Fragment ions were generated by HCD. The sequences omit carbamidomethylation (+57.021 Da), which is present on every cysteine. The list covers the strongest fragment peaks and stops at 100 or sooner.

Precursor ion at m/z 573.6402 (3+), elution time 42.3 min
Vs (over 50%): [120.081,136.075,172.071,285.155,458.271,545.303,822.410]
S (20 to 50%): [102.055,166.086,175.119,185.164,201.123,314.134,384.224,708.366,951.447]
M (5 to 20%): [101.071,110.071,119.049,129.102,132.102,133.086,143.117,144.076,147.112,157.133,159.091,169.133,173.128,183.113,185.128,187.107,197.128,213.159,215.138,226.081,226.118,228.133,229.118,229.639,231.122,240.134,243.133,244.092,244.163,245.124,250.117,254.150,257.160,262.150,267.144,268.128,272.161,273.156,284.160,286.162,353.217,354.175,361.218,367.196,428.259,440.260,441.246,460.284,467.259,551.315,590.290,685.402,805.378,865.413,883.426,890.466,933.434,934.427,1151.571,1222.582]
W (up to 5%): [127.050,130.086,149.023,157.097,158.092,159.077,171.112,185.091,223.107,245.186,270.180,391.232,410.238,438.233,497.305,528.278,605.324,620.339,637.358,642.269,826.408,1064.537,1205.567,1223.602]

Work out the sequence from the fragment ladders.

Neutral mass 1717.899 Da (precursor m/z 573.6402, 3+).

y series from the C-terminal end, starting value H2O + H+ (19.018):
y1 175.119: +156.101 = R
y2 262.150: +87.031 = S
y3 361.218: +99.068 = V
y4 458.271: +97.053 = P
y5 545.303: +87.032 = S
y6 708.366: +163.063 = Y
y7 822.410: +114.044 = N
y8 951.447: +129.037 = E
y9 1064.537: +113.090 = L/I
y10 1151.571: +87.034 = S
What is left from the last y ion to MH+: 567.34 = residues left unassigned

b ions in order from the N-terminus, measured from a proton (1.007):
b2 172.071: +171.064 = maybe G + N; order not shown
b3 285.155: +113.084 = L/I
b4 384.224: +99.069 = V
b5 497.305: +113.081 = L/I

Given the precursor mass, the b ion at 497.305 and the y ion at 1151.571 break bonds that are 71.04 apart: A

From these steps alone: <gap 171.064>LVLASLENYSPVSR. Each L may be isoleucine.

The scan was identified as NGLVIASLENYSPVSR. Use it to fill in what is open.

NG weighs 171.064, for the gap of 171.064.
The peptide's calculated mass is 1717.900 Da.

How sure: 99%
Matched peaks: 175.119 = y1 | 262.150 = y2 | 361.218 = y3 | 458.271 = y4 | 229.639 = y4++ | 545.303 = y5 | 273.156 = y5++ | 708.366 = y6 | 822.410 = y7 | 951.447 = y8 | 1064.537 = y9 | 1151.571 = y10 | 172.071 = b2 | 285.155 = b3 | 384.224 = b4 | 497.305 = b5 | 158.092 = y1-NH3 | 245.124 = y2-NH3 | 440.260 = y4-H2O | 441.246 = y4-NH3 | 528.278 = y5-NH3 | 805.378 = y7-NH3 | 933.434 = y8-H2O | 934.427 = y8-NH3 | 1205.567 = y11-NH3 | 267.144 = b3-H2O | 268.128 = b3-NH3 | 367.196 = b4-NH3 | 551.315 = b6-NH3 | 637.358 = b7-H2O | 144.076 = a2 | 257.160 = a3 | 143.117 = int GL-CO | 157.097 = int SP-CO | 157.133 = int IA-CO | 159.077 = int AS | 169.133 = int PV-CO | 171.112 = int GL | 173.128 = int SL-CO | 183.113 = int SL-H2O | 185.091 = int SP | 185.128 = int IA | 185.164 = int LV-CO | 187.107 = int VS | 197.128 = int PV | 201.123 = int SL | 213.159 = int LV | 215.138 = int LE-CO | 226.081 = int EN-H2O | 243.133 = int LE | 244.092 = int EN | 254.150 = int IAS-H2O | 270.180 = int GLV | 272.161 = int IAS | 284.160 = int SPV | 102.055 = Imm-E | 136.075 = Imm-Y